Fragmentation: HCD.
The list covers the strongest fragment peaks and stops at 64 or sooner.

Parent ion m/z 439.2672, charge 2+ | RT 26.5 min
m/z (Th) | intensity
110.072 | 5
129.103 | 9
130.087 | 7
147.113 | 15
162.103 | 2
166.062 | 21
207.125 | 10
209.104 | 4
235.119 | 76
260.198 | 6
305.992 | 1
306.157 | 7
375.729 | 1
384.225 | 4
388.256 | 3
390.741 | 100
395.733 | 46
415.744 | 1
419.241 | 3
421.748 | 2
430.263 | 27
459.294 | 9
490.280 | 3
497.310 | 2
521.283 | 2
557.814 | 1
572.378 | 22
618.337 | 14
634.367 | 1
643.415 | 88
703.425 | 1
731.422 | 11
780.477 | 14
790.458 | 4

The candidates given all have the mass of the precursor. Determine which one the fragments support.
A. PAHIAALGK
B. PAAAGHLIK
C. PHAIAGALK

Choice C (PHAIAGALK). Matched fragment ions of the b and y series: 10 for A, 6 for B and 14 for C.

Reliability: confident
Marked peaks: immonium H 110.072; y1-H2O 129.103; y1-NH3 130.087; y1 147.113; a2 207.125; int(HA) 209.104; b2 235.119; y2 260.198; b3 306.157; y4 388.256; y8^2 390.741; b4 419.241; parent-H2O^2 430.263; y5 459.294; b5 490.280; y6 572.378; b7 618.337; y7 643.415; a8 703.425; b8 731.422; y8 780.477